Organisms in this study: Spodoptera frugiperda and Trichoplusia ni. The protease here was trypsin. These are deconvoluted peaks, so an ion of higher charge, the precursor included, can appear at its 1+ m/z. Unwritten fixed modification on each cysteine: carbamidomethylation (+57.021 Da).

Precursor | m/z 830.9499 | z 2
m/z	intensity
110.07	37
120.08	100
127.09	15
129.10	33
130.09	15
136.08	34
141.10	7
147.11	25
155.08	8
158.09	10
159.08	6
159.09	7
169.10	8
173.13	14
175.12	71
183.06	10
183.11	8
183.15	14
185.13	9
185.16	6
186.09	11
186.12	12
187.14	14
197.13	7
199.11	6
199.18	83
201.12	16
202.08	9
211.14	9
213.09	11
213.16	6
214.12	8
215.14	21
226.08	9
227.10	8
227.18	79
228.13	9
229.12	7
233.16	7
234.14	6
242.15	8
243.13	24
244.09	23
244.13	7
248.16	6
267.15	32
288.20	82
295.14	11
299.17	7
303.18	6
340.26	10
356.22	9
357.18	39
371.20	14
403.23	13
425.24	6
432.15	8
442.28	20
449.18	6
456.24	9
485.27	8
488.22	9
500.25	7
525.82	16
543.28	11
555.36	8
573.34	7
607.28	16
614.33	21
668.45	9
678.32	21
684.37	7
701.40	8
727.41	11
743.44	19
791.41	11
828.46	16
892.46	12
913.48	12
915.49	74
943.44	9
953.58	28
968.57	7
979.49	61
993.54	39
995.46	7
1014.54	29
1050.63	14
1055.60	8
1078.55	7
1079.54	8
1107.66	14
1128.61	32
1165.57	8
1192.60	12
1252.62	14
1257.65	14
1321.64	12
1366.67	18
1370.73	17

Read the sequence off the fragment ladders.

Precursor record: m/z 830.9499 | charge 2+ | neutral mass 1659.885 Da.

Beginning at water plus a proton (19.018), read the y ions from the C-terminus:
y1 175.12: +156.10 = R
y2 288.20: +113.08 = L/I
y3 403.23: +115.03 = D
y5 607.28: +204.05 = a gap that may be G + M(+15.99) (this step gives no order)
y6 678.32: +71.04 = A
y7 791.41: +113.09 = L/I
y8 892.46: +101.05 = T
y9 979.49: +87.03 = S
y10 1078.55: +99.06 = V
y11 1192.60: +114.05 = N
y12 1321.64: +129.04 = E
Delta (MH+ - last y): 339.25 = an unassigned stretch

Reading from the N-terminal end, the b series starts at a proton (1.007):
b2 227.18: +226.17 = maybe L/I + L/I
b3 340.26: +113.08 = L/I

Result: (226.17 Da)LENVSTLA(204.05 Da)DLR, incomplete where a mass is shown. Mass does not tell L from I, so L stands for either.

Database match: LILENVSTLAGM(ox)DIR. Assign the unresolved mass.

LI weighs 226.168, for the gap of 226.17.
GM(ox) weighs 204.057, for the gap of 204.05.
Calculated mass 1659.887 Da; observed 1659.885 Da.

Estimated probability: 0.99
Matched peaks: 175.12 -> y1 +R, 288.20 -> y2 +I, 403.23 -> y3 +D, 607.28 -> y5 +GM(ox), 678.32 -> y6 +A, 791.41 -> y7 +L, 892.46 -> y8 +T, 979.49 -> y9 +S, 1078.55 -> y10 +V, 1192.60 -> y11 +N, 1321.64 -> y12 +E, 227.18 -> b2 +LI, 340.26 -> b3 +L, 158.09 -> y1-NH3, 543.28 -> y5-CH4SO, 614.33 -> y6-CH4SO, 727.41 -> y7-CH4SO, 915.49 -> y9-CH4SO, 1128.61 -> y11-CH4SO, 1257.65 -> y12-CH4SO, 1370.73 -> y13-CH4SO, 199.18 -> a2, 242.15 -> int. LAG, 356.22 -> int. ILE, 357.18 -> int. LEN, 456.24 -> int. LENV